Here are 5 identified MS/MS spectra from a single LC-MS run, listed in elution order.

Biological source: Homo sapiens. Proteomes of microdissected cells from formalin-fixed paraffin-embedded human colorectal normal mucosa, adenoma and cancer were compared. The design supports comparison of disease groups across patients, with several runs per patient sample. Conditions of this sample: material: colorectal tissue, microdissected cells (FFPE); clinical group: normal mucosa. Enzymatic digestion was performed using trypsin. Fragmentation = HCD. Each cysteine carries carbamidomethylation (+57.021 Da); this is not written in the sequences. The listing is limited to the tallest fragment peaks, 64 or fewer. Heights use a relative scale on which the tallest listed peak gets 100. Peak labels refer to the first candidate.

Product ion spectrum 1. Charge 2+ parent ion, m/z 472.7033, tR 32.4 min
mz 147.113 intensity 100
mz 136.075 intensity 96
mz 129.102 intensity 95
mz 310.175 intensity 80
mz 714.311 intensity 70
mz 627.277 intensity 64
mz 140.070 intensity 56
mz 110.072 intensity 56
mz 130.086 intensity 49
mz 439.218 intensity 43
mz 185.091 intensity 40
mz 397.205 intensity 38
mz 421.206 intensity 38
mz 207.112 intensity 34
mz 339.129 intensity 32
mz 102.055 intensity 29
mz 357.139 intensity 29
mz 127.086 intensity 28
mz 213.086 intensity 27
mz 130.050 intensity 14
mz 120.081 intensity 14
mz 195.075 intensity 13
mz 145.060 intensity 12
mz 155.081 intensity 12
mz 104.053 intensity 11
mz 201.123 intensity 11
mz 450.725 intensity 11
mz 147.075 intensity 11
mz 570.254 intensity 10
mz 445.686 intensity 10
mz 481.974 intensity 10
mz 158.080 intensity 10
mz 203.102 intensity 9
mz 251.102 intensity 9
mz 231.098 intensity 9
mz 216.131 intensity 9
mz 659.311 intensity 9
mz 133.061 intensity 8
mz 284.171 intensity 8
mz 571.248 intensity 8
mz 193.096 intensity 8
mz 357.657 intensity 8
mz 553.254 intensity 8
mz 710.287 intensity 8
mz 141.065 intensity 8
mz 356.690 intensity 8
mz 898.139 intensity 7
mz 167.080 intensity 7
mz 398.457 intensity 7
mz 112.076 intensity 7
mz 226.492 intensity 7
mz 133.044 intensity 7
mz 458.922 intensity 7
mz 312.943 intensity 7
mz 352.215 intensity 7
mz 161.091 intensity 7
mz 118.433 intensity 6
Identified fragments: 147.113 -> y1 +K, 310.175 -> y2 +Y, 439.218 -> y3 +E, 570.254 -> y4 +M, 627.277 -> y5 +G, 714.311 -> y6 +S, 357.657 -> y6++, 231.098 -> b2 +Q(+0.98)T, 129.102 -> y1-H2O, 130.086 -> y1-NH3, 421.206 -> y3-H2O, 213.086 -> b2-H2O, 357.139 -> b4-H2O, 102.055 -> a1, 203.102 -> a2, 145.060 -> internal-SG, 104.053 -> imm M, 136.075 -> imm Y
Best match: Q(+0.98)TSGMEYK (confident, 99%)
Modified residues: deamidation on Q1 | Elemental formula: C39H61N9O16S | Bond coverage: 6 of 7 | Protein match: Calnexin (CANX, P27824)

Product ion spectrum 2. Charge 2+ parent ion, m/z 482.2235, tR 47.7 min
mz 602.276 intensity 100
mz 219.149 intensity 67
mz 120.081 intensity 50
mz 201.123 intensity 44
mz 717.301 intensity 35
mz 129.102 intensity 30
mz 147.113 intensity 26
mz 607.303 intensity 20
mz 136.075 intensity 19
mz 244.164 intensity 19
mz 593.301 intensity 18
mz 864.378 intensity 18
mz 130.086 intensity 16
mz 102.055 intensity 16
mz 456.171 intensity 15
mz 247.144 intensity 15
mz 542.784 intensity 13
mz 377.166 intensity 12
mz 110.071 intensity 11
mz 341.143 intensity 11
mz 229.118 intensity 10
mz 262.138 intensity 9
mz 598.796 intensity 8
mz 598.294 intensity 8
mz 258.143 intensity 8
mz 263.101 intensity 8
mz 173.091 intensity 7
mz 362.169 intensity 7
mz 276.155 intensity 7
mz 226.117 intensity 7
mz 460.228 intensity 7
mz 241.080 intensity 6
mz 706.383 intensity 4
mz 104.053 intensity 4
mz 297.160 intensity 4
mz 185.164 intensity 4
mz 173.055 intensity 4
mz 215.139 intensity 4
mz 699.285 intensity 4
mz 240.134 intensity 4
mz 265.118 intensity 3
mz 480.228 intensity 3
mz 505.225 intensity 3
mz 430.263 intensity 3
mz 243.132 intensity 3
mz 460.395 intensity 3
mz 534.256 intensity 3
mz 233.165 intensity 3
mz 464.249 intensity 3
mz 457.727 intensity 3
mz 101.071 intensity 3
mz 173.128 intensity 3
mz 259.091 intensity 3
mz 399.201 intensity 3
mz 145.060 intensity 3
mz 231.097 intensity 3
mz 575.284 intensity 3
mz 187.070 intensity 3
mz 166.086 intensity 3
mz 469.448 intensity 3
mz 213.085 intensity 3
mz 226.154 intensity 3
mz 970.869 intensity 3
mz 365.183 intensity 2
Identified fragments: 147.113 -> y1 +K, 262.138 -> y2 +D, 377.166 -> y3 +N(+0.98), 505.225 -> y4 +Q, 602.276 -> y5 +P, 717.301 -> y6 +D, 864.378 -> y7 +F, 247.144 -> b2 +VF, 362.169 -> b3 +D, 129.102 -> y1-H2O, 130.086 -> y1-NH3, 219.149 -> a2, 213.085 -> internal-DP, 226.117 -> internal-PQ, 263.101 -> internal-FD, 341.143 -> internal-DPQ, 456.171 -> internal-DPQN(+0.98), 101.071 -> imm Q, 120.081 -> imm F
Best match: VFDPQN(+0.98)DK (confident, 98%)
Modified residues: deamidation on N6 | Elemental formula: C42H62N10O16 | Bond coverage: 7 of 7 | Protein match: Actin-related protein 2/3 complex subunit 3 (ARPC3, O15145)

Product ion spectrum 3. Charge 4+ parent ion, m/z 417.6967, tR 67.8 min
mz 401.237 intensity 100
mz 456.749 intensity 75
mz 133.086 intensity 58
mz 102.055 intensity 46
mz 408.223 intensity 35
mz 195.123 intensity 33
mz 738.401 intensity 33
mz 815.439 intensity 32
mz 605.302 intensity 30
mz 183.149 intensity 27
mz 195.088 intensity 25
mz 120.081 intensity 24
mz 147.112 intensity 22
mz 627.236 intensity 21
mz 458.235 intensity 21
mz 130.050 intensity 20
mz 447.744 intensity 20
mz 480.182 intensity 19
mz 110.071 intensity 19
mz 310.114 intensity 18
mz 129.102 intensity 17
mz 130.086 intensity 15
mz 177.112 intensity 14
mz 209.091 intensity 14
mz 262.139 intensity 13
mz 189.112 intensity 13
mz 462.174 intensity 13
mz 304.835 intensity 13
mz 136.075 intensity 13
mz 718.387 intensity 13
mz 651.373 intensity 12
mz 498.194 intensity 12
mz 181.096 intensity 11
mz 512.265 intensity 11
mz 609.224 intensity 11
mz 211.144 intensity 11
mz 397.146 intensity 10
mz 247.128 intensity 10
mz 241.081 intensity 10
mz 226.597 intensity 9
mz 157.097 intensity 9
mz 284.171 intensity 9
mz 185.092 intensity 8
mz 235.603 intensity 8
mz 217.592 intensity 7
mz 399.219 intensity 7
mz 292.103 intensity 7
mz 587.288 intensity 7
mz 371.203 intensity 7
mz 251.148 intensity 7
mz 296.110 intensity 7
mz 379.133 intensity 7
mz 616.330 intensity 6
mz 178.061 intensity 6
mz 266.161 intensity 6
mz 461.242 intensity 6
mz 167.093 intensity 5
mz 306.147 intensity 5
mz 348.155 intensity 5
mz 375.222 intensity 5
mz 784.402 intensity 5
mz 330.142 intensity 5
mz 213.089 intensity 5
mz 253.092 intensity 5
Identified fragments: 147.112 -> y1 +K, 284.171 -> y2 +H, 371.203 -> y3 +S, 458.235 -> y4 +S, 605.302 -> y5 +F, 718.387 -> y6 +L, 815.439 -> y7 +P, 408.223 -> y7++, 456.749 -> y8++ +P, 304.835 -> y8+++, 195.088 -> b2 +GH, 310.114 -> b3 +D, 397.146 -> b4 +S, 498.194 -> b5 +T, 627.236 -> b6 +E, 129.102 -> y1-H2O, 130.086 -> y1-NH3, 266.161 -> y2-H2O, 587.288 -> y5-H2O, 399.219 -> y7-H2O++, 447.744 -> y8-H2O++, 512.265 -> y9-H2O++, 292.103 -> b3-H2O, 379.133 -> b4-H2O, 480.182 -> b5-H2O, 609.224 -> b6-H2O, 167.093 -> a2, 183.149 -> internal-PL-CO, 211.144 -> internal-PL, 253.092 -> internal-HD, 102.055 -> imm E, 110.071 -> imm H, 120.081 -> imm F
Best match: GHDSTEEPPLFSSHK (confident, 99%)
Modified residues: none | Elemental formula: C72H106N20O26 | Bond coverage: 13 of 14 | Protein match: Diamine oxidase [copper-containing] (AOC1, P19801)

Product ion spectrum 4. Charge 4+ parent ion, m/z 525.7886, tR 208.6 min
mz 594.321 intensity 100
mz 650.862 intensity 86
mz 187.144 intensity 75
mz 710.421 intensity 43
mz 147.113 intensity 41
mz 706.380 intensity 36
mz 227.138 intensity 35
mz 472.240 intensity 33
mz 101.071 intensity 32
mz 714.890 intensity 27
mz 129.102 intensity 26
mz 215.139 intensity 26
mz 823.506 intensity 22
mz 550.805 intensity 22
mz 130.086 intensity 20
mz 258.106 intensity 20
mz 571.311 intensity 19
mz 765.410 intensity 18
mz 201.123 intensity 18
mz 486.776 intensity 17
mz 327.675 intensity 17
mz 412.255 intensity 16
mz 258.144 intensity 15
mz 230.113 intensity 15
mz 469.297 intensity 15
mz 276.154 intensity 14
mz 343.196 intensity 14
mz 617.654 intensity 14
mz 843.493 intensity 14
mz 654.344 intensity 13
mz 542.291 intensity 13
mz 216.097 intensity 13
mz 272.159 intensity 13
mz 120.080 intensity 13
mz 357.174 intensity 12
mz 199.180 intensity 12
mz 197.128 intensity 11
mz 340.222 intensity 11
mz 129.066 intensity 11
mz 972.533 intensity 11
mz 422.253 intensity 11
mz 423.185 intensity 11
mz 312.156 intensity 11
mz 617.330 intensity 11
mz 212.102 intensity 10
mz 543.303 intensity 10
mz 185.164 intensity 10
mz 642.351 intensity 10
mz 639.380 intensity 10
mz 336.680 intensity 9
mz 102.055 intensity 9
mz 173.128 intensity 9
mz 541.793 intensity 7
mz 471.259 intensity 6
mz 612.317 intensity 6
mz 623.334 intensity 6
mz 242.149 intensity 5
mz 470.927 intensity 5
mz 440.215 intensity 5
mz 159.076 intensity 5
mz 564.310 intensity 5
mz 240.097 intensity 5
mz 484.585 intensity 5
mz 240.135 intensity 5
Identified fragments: 147.113 -> y1 +K, 276.154 -> y2 +E, 843.493 -> y7, 422.253 -> y7++, 972.533 -> y8 +E, 486.776 -> y8++, 550.805 -> y9++ +Q, 594.321 -> y10++ +S, 650.862 -> y11++ +L, 714.890 -> y12++ +Q, 765.410 -> y13++ +T, 215.139 -> b2 +TL, 343.196 -> b3 +Q, 472.240 -> b4 +E, 571.311 -> b5 +V, 129.102 -> y1-H2O, 130.086 -> y1-NH3, 258.144 -> y2-H2O, 541.793 -> y9-H2O++, 542.291 -> y9-NH3++, 642.351 -> y11-NH3++, 706.380 -> y12-NH3++, 197.128 -> b2-H2O, 654.344 -> b6-H2O, 187.144 -> a2, 173.128 -> internal-VT-CO, 201.123 -> internal-VT, 212.102 -> internal-TQ-H2O, 216.097 -> internal-SQ, 230.113 -> internal-TQ, 240.097 -> internal-QE-H2O, 242.149 -> internal-LQ, 258.106 -> internal-QE, 357.174 -> internal-QEV, 101.071 -> imm Q, 102.055 -> imm E
Best match: TLQEVTQLSQEAQRIVEK (confident, 99%)
Modified residues: none | Elemental formula: C89H154N26O32 | Bond coverage: 12 of 17 | Protein match: Trifunctional enzyme subunit alpha, mitochondrial (HADHA, P40939)

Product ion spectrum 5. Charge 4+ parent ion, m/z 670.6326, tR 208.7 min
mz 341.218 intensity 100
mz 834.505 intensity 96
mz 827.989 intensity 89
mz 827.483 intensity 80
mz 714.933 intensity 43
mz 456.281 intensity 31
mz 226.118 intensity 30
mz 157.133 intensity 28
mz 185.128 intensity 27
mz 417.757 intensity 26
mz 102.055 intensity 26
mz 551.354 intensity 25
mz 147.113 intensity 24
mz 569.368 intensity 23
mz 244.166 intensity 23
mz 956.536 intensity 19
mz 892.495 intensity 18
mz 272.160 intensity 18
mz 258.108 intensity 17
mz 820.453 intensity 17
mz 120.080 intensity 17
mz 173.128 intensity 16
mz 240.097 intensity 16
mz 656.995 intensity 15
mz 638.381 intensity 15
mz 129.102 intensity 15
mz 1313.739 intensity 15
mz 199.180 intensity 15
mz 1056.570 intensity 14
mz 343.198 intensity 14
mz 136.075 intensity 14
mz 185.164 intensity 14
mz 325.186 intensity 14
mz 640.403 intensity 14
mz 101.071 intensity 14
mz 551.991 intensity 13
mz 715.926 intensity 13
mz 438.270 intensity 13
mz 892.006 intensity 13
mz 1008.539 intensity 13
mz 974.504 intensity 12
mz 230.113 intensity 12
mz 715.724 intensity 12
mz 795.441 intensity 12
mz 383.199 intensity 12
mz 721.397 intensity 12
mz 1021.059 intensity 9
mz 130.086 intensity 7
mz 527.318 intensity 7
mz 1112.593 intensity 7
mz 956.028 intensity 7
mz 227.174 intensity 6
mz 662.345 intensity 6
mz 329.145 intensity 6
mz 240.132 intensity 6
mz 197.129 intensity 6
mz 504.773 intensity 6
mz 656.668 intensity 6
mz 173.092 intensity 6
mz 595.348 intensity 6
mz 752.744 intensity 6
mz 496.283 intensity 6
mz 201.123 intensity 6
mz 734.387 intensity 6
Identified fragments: 147.113 -> y1 +K, 244.166 -> y2 +P, 341.218 -> y3 +P, 551.354 -> y5 +PL, 638.381 -> y6 +S, 834.505 -> y8 +PV, 417.757 -> y8++, 714.933 -> y13++, 827.483 -> y15++ +PQ, 551.991 -> y15+++, 892.006 -> y16++ +E, 956.028 -> y17++ +Q, 185.128 -> b2 +LA, 272.160 -> b3 +S, 343.198 -> b4 +A, 456.281 -> b5 +L, 569.368 -> b6 +L, 640.403 -> b7 +A, 129.102 -> y1-H2O, 130.086 -> y1-NH3, 325.186 -> b4-H2O, 438.270 -> b5-H2O, 1008.539 -> b10-H2O, 1056.570 -> b20-NH3++, 157.133 -> a2, 197.129 -> internal-VP, 199.180 -> internal-LL-CO, 226.118 -> internal-PQ, 227.174 -> internal-LL, 230.113 -> internal-ASA, 240.097 -> internal-EQ-H2O, 258.108 -> internal-EQ, 329.145 -> internal-AEQ, 721.397 -> internal-PQPERL, 101.071 -> imm Q, 102.055 -> imm E, 827.989 -> y15++ 13C
Best match: LASALLAEQEPQPERLVPVSPLPPK (confident, 99%)
Modified residues: none | Elemental formula: C122H203N31O36 | Bond coverage: 16 of 24 | Protein match: Adenylyltransferase and sulfurtransferase MOCS3 (MOCS3, O95396)